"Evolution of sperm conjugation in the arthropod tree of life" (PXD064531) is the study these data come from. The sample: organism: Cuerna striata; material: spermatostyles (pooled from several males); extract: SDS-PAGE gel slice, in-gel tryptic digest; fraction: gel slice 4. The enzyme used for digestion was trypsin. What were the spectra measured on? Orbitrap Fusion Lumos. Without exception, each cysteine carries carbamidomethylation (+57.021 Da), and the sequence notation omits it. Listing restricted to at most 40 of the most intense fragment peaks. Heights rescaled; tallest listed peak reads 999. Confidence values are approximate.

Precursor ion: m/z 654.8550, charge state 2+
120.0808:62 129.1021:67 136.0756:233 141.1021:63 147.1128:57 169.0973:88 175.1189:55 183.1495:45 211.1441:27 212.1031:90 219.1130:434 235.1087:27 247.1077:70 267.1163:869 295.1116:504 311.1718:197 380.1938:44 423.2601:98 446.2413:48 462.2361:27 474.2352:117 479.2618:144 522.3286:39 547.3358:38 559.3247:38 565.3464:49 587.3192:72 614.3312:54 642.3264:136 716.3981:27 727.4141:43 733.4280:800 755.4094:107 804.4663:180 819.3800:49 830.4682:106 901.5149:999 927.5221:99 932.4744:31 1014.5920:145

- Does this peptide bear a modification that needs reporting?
  None.

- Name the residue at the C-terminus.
  Lysine, symbol K.

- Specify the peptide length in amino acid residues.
  Residue count: 11.

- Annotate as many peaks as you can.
  y8 901.5149; a2 267.1163; y6 733.4280; b2 295.1116; immonium Y 136.0756; internal PNV 311.1718; y7 804.4663; y9 1014.5920; internal PAPNV 479.2618; internal PAPNVY 642.3264; internal PNVY 474.2352; y3 423.2601; internal PN 212.1031; internal PA 169.0973; internal PNVYL 587.3192; y1-H2O 129.1021; internal PA-CO 141.1021; y1 147.1128; internal LP-CO 183.1495; internal PAPN 380.1938; y4 522.3286; y6-NH3 716.3981; internal LP 211.1441

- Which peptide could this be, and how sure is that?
  YMLPAPNVYLK
Est. probability: 0.99

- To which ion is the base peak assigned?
  m/z: 901.5149 | Ion: y8 | Description: the last 8 residues (PAPNVYLK), charge 1+

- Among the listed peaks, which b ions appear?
  b2.

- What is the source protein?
  Uncharacterized protein (g.16211, A0A1B6GUT6, Cuerna arida), residues 93 to 103.

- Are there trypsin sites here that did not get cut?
  No missed cleavages.